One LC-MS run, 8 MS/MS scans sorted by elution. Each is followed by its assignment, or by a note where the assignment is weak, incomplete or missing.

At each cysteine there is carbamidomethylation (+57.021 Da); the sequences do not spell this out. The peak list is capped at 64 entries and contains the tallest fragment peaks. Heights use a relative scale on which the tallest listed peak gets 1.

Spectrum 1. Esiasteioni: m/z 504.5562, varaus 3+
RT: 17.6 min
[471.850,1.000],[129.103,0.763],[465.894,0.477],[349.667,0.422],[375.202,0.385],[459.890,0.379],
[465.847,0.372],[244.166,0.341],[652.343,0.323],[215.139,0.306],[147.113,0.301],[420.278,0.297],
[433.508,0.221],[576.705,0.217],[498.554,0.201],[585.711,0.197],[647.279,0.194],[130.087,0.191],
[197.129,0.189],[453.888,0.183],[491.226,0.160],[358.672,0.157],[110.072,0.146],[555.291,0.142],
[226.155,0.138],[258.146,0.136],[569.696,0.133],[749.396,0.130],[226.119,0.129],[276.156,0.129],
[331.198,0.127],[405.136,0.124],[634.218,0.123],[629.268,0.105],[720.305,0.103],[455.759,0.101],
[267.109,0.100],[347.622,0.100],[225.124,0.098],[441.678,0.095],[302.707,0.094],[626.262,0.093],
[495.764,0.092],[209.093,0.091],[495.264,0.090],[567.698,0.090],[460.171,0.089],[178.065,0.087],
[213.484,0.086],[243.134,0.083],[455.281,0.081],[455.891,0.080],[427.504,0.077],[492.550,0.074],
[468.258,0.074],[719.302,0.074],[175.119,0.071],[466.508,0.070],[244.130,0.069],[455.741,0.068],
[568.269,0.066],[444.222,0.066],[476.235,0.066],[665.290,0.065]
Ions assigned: 147.113 y1 +K, 244.166 y2 +P, 331.198 y3 +S, 468.258 y4 +H, 555.291 y5 +S, 652.343 y6 +P, 749.396 y7 +P, 375.202 y7(2+), 243.134 b2 +EI, 129.103 y1-H2O, 130.087 y1-NH3, 226.155 y2-H2O, 226.119 y4-NH3(2+), 626.262 y11-H2O(2+), 225.124 b2-H2O, 491.226 b4-H2O, 665.290 b6-H3PO4, 215.139 a2, 498.554 precursor-H2O(3+), 110.072 imm(H)
Peptide call: EIEHSS[Phospho]PPSHSPK, medium, 65%; else EIEHS[Phospho]SPPSHSPK, very low, 35%
Same sequence; the site is what is uncertain.
Source protein: Lysosomal cholesterol signaling protein (GPR155, Q7Z3F1) | Observed mass: 1510.647 Da

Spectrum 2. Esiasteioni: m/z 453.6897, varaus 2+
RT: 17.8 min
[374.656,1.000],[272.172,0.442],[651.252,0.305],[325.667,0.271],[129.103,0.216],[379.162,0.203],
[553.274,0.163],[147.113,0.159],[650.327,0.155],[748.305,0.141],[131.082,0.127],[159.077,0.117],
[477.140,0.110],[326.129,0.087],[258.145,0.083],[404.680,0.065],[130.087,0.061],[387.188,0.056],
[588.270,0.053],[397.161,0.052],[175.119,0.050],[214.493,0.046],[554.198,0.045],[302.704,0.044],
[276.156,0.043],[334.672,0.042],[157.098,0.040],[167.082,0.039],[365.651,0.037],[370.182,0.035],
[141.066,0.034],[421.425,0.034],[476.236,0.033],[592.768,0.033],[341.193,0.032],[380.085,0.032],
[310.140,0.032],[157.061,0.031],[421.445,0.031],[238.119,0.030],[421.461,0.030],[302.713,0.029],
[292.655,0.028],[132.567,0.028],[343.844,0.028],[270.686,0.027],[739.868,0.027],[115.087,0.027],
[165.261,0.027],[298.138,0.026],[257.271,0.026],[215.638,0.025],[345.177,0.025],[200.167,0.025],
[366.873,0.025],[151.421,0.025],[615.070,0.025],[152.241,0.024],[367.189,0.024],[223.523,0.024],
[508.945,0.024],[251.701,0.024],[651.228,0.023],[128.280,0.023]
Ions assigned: 175.119 y1 +R, 272.172 y2 +P, 554.198 y4 +DS[Phospho], 651.252 y5 +P, 326.129 y5(2+), 748.305 y6 +P, 374.656 y6(2+), 159.077 b2 +AS, 341.193 y3-H3PO4, 553.274 y5-H3PO4, 650.327 y6-H3PO4, 325.667 y6-H3PO4(2+), 365.651 y6-H2O(2+), 141.066 b2-H2O, 238.119 b3-H2O, 131.082 a2, 310.140 internal PPD, 380.085 internal PDS[Phospho], 477.140 internal PPDS[Phospho]
Peptide call: ASPPDS[Phospho]PR, high, 99%
Molecular formula: C34H56N11O16P | Precursor error: +0.5 ppm | Source protein: Regulating synaptic membrane exocytosis protein 1 (RIMS1, Q86UR5) | Observed mass: 905.365 Da | Order not shown by the fragments: A1-S2, D5-S6

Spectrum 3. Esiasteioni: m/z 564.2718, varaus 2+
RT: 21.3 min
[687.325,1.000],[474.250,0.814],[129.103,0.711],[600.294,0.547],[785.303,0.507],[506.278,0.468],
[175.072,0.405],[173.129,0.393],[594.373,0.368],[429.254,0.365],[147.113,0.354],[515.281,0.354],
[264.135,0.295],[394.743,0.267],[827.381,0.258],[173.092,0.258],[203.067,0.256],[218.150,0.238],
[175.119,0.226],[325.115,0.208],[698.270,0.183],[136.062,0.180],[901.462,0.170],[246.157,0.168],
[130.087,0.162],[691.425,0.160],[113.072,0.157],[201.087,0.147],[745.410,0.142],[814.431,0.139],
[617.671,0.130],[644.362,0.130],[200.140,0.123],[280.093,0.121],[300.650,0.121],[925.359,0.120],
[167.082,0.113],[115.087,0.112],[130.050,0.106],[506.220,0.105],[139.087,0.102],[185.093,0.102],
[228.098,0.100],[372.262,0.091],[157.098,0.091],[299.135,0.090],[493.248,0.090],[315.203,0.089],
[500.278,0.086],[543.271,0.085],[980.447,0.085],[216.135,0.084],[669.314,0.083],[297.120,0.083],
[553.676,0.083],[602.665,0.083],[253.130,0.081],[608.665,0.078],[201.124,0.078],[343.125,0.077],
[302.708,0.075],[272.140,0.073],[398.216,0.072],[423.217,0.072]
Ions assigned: 147.113 y1 +K, 218.150 y2 +A, 644.362 y6, 745.410 y7 +T, 216.135 b2 +KS, 129.103 y1-H2O, 130.087 y1-NH3, 200.140 y2-H2O, 201.124 y2-NH3, 814.431 y8-H3PO4, 901.462 y9-H3PO4, 515.281 precursor-H3PO4(2+)
Peptide call: KSS[Phospho]TPLSEAK, medium, 80%; else KSST[Phospho]PLSEAK, very low, 5%
Same sequence; the site is what is uncertain.
Source protein: Microtubule-associated protein 1B (MAP1B, P46821) | Observed mass: 1126.529 Da

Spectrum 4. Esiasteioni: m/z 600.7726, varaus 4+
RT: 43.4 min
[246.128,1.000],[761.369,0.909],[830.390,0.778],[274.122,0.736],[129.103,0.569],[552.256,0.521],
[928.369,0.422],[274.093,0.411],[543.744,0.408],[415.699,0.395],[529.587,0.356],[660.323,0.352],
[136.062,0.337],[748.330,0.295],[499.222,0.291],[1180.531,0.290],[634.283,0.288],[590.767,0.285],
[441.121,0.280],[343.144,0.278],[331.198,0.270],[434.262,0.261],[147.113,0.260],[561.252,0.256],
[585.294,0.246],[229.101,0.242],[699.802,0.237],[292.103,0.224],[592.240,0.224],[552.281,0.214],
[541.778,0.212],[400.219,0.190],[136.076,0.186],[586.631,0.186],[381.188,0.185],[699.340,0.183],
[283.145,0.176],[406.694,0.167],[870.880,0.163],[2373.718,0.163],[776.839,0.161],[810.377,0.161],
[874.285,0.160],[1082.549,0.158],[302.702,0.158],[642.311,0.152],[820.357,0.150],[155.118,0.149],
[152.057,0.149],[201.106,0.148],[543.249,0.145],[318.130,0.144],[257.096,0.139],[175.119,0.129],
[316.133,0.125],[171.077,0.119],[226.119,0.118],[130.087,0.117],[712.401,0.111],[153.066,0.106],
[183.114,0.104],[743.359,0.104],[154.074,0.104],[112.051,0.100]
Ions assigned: 147.113 y1 +K, 331.198 y3 +PS, 810.377 y7, 1180.531 y11, 590.767 y11(2+), 634.283 y12(2+) +S, 699.802 y13(2+) +M, 748.330 y14(2+) +P, 499.222 y14(3+), 776.839 y15(2+) +G, 820.357 y16(2+) +S, 870.880 y17(2+) +T, 561.252 b5, 660.323 b6 +V, 761.369 b7 +T, 381.188 b7(2+), 129.103 y1-H2O, 130.087 y1-NH3, 400.219 y4-H3PO4, 712.401 y7-H3PO4, 1082.549 y11-H3PO4, 541.778 y11-H3PO4(2+), 585.294 y12-H3PO4(2+), 699.340 y14-H3PO4(2+), 226.119 b2-H2O, 229.101 b4-NH3(2+), 642.311 b6-H2O, 743.359 b7-H2O, 830.390 b8-H2O, 415.699 b8-H2O(2+), 316.133 internal PMS, 318.130 internal TES
Peptide call: DKTESVTSGPMSPEGSPSKS[Phospho]PSK, fairly high, 90%; else DKTESVTSGPMSPEGSPS[Phospho]KSPSK, very low, 5%
Same sequence; the site is what is uncertain.
Molecular formula: C95H159N26O42PS | Precursor error: +2.1 ppm | Source protein: Beta-adducin (ADD2, P35612) | Observed mass: 2399.061 Da | Order not shown by the fragments: D1-S5, P13-S16, P17-S20, P21-S22

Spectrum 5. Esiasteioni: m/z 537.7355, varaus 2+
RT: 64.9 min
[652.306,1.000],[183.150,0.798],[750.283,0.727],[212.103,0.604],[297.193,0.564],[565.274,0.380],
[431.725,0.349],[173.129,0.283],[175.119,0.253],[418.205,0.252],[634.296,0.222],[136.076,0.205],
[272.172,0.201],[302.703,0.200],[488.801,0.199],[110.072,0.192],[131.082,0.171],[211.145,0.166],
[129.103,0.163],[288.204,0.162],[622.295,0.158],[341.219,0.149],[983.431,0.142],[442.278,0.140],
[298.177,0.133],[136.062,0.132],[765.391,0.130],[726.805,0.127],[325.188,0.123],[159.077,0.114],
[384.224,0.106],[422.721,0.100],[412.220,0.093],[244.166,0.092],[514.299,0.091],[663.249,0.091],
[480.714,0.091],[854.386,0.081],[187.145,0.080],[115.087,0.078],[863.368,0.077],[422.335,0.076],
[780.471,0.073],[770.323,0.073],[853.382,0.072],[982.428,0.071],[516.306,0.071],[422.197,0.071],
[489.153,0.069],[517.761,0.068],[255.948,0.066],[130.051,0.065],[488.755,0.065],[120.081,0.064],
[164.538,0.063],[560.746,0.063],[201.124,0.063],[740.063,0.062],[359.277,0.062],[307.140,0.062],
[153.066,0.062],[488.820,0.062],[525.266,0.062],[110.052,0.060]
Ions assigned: 175.119 y1 +R, 663.249 y5, 750.283 y6 +S, 863.368 y7 +I, 480.714 y8(2+) +P, 212.103 b3 +GGP, 325.188 b4 +I, 412.220 b5 +S, 418.205 y4-H3PO4, 565.274 y5-H3PO4, 652.306 y6-H3PO4, 765.391 y7-H3PO4, 431.725 y8-H3PO4(2+), 297.193 a4, 384.224 a5, 298.177 internal PIS, 120.081 imm(F)
Peptide call: GGPISFS[Phospho]SSR, very low, 35%; else GGPISFSSS[Phospho]R, very low, 35%; else GGPISFSS[Phospho]SR, very low, 30%
Same sequence; the site is what is uncertain.
Source protein: Myosin-10 (MYH10, P35580) | Observed mass: 1073.456 Da

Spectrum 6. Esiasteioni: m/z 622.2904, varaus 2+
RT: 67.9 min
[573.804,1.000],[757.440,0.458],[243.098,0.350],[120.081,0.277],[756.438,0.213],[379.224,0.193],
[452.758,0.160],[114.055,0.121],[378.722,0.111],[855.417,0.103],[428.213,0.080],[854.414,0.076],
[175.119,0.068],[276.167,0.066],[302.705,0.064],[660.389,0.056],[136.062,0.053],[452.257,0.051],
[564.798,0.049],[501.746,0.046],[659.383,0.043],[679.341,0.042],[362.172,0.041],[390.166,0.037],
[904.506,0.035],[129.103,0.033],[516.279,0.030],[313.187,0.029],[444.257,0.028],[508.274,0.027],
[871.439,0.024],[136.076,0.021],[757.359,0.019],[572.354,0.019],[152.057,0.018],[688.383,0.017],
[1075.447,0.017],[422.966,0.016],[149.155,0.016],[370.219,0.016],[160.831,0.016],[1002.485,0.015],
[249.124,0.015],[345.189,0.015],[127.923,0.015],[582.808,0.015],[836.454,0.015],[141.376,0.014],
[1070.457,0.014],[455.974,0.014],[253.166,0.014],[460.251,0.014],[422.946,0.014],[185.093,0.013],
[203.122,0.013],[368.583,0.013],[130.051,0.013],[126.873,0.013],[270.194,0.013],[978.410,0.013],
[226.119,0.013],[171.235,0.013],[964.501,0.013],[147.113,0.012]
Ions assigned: 175.119 y1 +R, 276.167 y2 +T, 757.359 y6, 854.414 y7 +P, 114.055 b1 +[Acetyl]-A, 243.098 b2 +E, 390.166 b3 +F, 345.189 y3-H3PO4, 444.257 y4-H3PO4, 572.354 y5-H3PO4, 659.383 y6-H3PO4, 756.438 y7-H3PO4, 378.722 y7-H3PO4(2+), 452.257 y8-H3PO4(2+), 362.172 a3, 313.187 internal PSK, 120.081 imm(F)
Peptide call: [Acetyl]-AEFPSKVS[Phospho]TR, fairly high, 95%
Molecular formula: C51H83N14O20P | Precursor error: +1.3 ppm | Source protein: Plasmolipin (PLLP, Q9Y342) | Observed mass: 1242.566 Da | Order not shown by the fragments: S5-S8

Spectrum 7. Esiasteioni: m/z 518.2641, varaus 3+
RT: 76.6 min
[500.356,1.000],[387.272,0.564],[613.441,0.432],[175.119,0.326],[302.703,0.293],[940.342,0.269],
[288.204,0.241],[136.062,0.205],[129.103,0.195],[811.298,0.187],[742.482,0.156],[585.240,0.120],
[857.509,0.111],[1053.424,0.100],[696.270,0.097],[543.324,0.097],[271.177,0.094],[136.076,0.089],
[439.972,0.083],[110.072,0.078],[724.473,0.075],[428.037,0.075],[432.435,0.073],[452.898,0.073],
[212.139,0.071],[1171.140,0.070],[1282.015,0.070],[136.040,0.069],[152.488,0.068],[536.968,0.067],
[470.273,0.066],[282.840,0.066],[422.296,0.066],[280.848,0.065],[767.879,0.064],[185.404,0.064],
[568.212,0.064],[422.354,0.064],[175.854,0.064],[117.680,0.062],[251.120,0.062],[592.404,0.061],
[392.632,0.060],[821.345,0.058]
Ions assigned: 175.119 y1 +R, 288.204 y2 +I, 387.272 y3 +V, 500.356 y4 +L, 613.441 y5 +I, 742.482 y6 +E, 857.509 y7 +D, 568.212 b5, 696.270 b6 +Q, 811.298 b7 +D, 940.342 b8 +E, 1053.424 b9 +I, 271.177 y2-NH3, 724.473 y6-H2O, 212.139 b2-H3PO4
Peptide call: KT[Phospho]SGNQDEILVIR, low, 50%; else KTS[Phospho]GNQDEILVIR, low, 45%
Same sequence; the site is what is uncertain.
Source protein: Dynamin-1 (DNM1, Q05193) | Observed mass: 1551.770 Da

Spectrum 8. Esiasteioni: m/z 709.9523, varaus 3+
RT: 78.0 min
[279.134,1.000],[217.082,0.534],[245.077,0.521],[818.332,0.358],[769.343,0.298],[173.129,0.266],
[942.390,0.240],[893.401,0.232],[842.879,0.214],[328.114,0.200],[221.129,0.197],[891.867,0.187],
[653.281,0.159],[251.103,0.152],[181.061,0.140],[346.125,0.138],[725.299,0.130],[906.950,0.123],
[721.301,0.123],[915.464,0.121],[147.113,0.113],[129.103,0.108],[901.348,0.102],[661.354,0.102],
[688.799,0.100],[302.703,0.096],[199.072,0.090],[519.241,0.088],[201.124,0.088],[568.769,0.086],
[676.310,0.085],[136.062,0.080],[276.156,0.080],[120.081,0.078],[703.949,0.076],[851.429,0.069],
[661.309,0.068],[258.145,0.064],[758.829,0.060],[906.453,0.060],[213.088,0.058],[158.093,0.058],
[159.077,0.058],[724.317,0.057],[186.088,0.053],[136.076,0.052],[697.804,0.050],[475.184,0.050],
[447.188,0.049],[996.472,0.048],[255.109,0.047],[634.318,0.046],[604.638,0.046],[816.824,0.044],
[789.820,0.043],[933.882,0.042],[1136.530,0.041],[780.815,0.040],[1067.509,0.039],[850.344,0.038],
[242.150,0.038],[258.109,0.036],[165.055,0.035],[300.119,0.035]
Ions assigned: 147.113 y1 +K, 276.156 y2 +E, 519.241 y4 +NE, 721.301 y6 +SD, 850.344 y7 +E, 725.299 y11(2+), 789.820 y12(2+) +E, 818.332 y13(2+) +G, 891.867 y14(2+) +F, 942.390 y15(2+) +T, 245.077 b2 +DE, 346.125 b3 +T, 129.103 y1-H2O, 258.145 y2-H2O, 676.310 y11-H3PO4(2+), 780.815 y12-H2O(2+), 769.343 y13-H3PO4(2+), 842.879 y14-H3PO4(2+), 893.401 y15-H3PO4(2+), 933.882 y15-NH3(2+), 328.114 b3-H2O, 475.184 b4-H2O, 217.082 a2, 703.949 precursor-H2O(3+), 120.081 imm(F), 136.076 imm(Y)
Peptide call: DETFGEYRS[Phospho]LESDNEEK, high, 99%
Molecular formula: C85H127N22O40P | Precursor error: +1.6 ppm | Source protein: Neural cell adhesion molecule L1 (L1CAM, P32004) | Observed mass: 2126.835 Da | Order not shown by the fragments: D1-E2, Y7-L10, S12-D13, N14-E15

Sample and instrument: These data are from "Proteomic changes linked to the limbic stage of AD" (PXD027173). The sample is from Homo sapiens. Postmortem brain regions affected in the limbic stage of Alzheimer's disease (Braak III-IV) were compared with control brains by global proteomics, acetylation stoichiometry and phosphoproteomics. The regions are total hippocampus, CA1, entorhinal cortex and perirhinal cortex. Only 7 runs are deposited here, all from Alzheimer's disease tissue, mostly phosphoproteome runs. Enzyme used for proteolysis: trypsin. Tandem mass spectra were obtained on Q Exactive HF by means of HCD fragmentation.